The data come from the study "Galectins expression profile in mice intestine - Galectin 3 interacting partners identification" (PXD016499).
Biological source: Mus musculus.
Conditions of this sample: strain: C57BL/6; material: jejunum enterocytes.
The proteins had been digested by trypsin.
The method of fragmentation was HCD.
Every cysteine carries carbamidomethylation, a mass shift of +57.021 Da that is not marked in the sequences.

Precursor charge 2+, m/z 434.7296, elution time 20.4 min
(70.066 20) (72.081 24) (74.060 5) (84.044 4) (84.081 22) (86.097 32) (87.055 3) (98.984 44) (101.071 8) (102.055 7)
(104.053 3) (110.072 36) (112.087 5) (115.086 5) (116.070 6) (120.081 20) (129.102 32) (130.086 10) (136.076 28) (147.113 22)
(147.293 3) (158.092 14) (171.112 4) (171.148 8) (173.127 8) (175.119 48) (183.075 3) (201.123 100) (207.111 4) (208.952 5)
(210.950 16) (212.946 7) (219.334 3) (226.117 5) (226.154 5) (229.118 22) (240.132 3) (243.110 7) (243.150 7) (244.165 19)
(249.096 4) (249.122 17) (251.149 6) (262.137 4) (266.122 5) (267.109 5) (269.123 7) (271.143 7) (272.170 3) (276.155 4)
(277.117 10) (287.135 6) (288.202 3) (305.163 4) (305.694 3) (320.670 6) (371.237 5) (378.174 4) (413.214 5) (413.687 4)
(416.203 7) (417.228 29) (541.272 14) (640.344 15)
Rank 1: DIVGAHEK
Confidence in the match: 0.95
Modifications: none
Error: -0.4 ppm
Matched intensity: 46%
Protein match: Kynureninase (Kynu, Q9CXF0)
Location: 122-129
Taxon: Mus musculus
Fragment ions: 147.113 = y1 +K; 276.155 = y2 +E; 413.214 = y3 +H; 541.272 = y5 +GA; 271.143 = y5++; 640.344 = y6 +V; 320.670 = y6++; 229.118 = b2 +DI; 129.102 = y1-H2O; 130.086 = y1-NH3; 262.137 = y5-H2O++; 201.123 = a2; 266.122 = internal-GAH; 72.081 = immonium V; 84.044 = immonium E-H2O; 84.081 = immonium K-NH3; 86.097 = immonium L/I; 102.055 = immonium E; 110.072 = immonium H